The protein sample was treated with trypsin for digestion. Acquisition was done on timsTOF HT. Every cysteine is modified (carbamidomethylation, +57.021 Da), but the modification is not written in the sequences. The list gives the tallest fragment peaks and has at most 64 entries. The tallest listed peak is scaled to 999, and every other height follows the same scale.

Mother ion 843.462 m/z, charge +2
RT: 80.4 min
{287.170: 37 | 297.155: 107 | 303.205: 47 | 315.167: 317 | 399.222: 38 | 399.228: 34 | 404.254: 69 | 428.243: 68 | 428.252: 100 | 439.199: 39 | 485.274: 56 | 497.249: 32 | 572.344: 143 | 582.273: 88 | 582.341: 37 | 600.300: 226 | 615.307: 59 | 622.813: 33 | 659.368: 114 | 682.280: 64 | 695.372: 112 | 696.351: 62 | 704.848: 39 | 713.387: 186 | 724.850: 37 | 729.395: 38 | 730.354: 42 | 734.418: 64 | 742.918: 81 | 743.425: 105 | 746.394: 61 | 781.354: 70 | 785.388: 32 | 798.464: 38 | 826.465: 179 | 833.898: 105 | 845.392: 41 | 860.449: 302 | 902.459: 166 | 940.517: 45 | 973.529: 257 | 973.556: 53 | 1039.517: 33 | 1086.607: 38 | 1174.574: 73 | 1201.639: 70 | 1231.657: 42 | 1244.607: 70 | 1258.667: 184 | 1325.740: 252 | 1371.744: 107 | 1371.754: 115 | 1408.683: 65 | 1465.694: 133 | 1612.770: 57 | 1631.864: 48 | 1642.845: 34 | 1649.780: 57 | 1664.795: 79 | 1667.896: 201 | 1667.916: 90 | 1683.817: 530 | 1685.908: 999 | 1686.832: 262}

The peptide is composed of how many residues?
The peptide is 17 residues long.

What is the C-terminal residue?
Lysine, K.

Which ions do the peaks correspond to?
a3 at 287.170 | b3-18 at 297.155 | y3 at 303.205 | b3 at 315.167 | int(ILGD) at 399.222 | y4 at 404.254 | b4 at 428.252 | b5 at 485.274 | y6 at 572.344 | b6 at 600.300 | y7 at 659.368 | b7-18 at 695.372 | b7-17 at 696.351 | b7 at 713.387 | y15-17(2+) at 734.418 | y15(2+) at 742.918 | y15(2+) 13C at 743.425 | y8 at 746.394 | b8 at 826.465 | y9 at 860.449 | b9 at 940.517 | y10 at 973.529 | y11 at 1086.607 | y12 at 1201.639 | y13 at 1258.667 | y14 at 1371.744 | precursor at 1685.908

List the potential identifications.
NSILGDIINSSPATVGK, 0.99

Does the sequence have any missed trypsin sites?
Zero.

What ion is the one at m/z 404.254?
Ion: y4. m/z: 404.254. Corresponds to the last 4 residues (TVGK), charge 1+.